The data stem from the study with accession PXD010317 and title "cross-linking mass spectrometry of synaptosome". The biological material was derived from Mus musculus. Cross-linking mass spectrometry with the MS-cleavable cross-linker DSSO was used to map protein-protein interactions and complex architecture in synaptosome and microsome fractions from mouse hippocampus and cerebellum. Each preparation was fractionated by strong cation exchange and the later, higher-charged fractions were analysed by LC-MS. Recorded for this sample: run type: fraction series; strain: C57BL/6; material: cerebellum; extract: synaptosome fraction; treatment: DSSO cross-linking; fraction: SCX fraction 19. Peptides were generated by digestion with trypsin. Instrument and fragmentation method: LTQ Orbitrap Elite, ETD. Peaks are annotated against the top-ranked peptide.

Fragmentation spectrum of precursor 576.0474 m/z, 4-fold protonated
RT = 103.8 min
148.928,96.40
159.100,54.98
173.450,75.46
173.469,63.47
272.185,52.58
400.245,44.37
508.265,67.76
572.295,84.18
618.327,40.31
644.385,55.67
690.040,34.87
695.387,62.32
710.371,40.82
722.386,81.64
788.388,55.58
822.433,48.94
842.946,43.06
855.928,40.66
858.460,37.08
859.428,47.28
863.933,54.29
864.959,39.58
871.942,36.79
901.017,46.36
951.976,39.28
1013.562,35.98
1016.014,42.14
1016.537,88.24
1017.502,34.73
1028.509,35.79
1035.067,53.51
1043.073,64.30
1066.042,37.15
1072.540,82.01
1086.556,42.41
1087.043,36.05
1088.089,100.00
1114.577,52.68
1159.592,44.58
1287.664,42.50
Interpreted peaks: 159.10 (z1); 272.19 (z2); 400.25 (z3); 788.39 (z6); 859.43 (z7); 508.27 (z8²⁺); 572.30 (z9²⁺); 1159.59 (c10); 1287.66 (c11); 722.39 (c12²⁺); 822.43 (c14²⁺); 871.94 (c15²⁺); 951.98 (c16²⁺); 1016.01 (c17²⁺); 1072.54 (c18²⁺); 1016.54 (z8+H)
Peptide call: TAELEEALERQRAEVC(+57.02)QLR - high, 99%
Mods: carbamidomethylation on C16
Elemental formula: C94H161N31O34S
Calculated mass: 2300.1543 Da
Error: +2.7 ppm
Intensity explained: 43%
Backbone bonds with an ion: 9 of 18
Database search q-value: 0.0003
Source protein: Liprin-alpha-3 (Ppfia3, P60469)
Neutral mass: 2300.160 Da
Stretches of unproven order: T1-R10